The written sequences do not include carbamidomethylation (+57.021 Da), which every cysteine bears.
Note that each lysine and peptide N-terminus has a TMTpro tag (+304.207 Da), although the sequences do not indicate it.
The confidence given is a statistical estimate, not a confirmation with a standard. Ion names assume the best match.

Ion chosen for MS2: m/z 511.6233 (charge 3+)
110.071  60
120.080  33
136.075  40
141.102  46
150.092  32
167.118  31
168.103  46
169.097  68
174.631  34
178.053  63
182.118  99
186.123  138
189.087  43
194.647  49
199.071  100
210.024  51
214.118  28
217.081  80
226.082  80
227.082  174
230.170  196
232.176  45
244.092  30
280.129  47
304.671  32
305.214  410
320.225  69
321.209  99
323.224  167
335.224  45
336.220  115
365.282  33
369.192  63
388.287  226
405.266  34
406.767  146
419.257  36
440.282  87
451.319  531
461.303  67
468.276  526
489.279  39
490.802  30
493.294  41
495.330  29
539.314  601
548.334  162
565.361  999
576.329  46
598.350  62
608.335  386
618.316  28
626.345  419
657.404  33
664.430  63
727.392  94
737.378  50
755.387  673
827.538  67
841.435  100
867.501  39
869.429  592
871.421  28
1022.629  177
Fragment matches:
451.319 → y1 +K
565.361 → y2 +N
664.430 → y3 +V
468.276 → b1 +Y
539.314 → b2 +A
626.345 → b3 +S
755.387 → b4 +E
869.429 → b5 +N
548.334 → y2-NH3
608.335 → b3-H2O
737.378 → b4-H2O
440.282 → a1
598.350 → a3
727.392 → a4
841.435 → a5
186.123 → int(NV-CO)
189.087 → int(SE-CO)
199.071 → int(SE-H2O)
214.118 → int(NV)
217.081 → int(SE)
226.082 → int(EN-H2O)
244.092 → int(EN)
136.075 → imm(Y)
305.214 → intact tag
Potential peptides:
#1 YASENVNK - near certain
Chemical formula: C55[13C]14H111N13[15N]4O21 | Error: -0.7 ppm | Explained intensity: 70% | Cleavages seen: 7 of 7 | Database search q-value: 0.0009 | Stretches of unproven order: none

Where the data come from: Sample species: Rattus norvegicus. Sample details: material: primary neurons. Protease: trypsin. The experiment used Orbitrap Exploris 480 as its mass spectrometer. Processing: isotope clusters collapsed and converted to charge 1; other peaks left as measured.